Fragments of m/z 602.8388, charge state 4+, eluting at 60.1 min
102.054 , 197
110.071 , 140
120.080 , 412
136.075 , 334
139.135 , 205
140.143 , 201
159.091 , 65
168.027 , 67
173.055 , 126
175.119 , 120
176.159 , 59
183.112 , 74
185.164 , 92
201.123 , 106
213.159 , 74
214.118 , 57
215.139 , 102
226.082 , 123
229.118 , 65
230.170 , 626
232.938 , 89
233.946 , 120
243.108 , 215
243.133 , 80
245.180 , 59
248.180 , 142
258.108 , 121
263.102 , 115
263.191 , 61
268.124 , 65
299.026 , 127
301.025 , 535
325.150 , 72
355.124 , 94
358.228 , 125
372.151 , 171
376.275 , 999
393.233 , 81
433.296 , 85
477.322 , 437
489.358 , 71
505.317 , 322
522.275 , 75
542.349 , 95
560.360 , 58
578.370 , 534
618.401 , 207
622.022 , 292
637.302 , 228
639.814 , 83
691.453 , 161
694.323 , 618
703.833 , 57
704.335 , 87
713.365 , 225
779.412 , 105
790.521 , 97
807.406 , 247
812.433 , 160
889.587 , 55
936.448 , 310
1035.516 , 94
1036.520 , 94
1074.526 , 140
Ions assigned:
y1: 376.275
y2: 477.322
y3: 578.370
y4: 691.453
y5: 790.521
y6: 889.587
b1: 393.233
b2: 522.275
b3: 637.302
b4: 694.323
b5: 807.406
b6: 936.448
b7: 1035.516
y3-H2O: 560.360
a5: 779.412
internal NQE: 372.151
immonium E: 102.054
immonium Y: 136.075
cleaved tag: 230.170
b7 isotope: 1036.520
Candidate sequences:
1. [TMT6plex]-YEDGIEVNQEIVVITTK[TMT6plex] | 0.99
Modifications: a TMT 6/10/11-plex tag on the N-terminus and a TMT 6/10/11-plex tag on K17
Monoisotopic mass: 2407.3252 Da
Error: +0.4 ppm
Matched intensity: 48%
Backbone bonds with an ion: 13 of 16
Protein: H/ACA ribonucleoprotein complex subunit DKC1 (Dkc1, Q9ESX5)
Position in protein: 323-339
Neutral mass: 2407.326 Da

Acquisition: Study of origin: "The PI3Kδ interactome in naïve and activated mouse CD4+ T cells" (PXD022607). Sample: Mus musculus. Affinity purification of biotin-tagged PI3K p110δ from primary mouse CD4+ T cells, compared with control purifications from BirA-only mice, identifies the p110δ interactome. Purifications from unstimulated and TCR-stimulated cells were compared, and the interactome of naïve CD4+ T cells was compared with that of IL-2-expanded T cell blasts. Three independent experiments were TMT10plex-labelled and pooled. The sample: material: CD4+ T cell blasts; extract: streptavidin affinity purification; mixed: p110δ-AviTag vs control pull-down, unstimulated vs TCR-stimulated. For digestion, trypsin was used. Precursors were fragmented using HCD; instrument: Q Exactive Plus.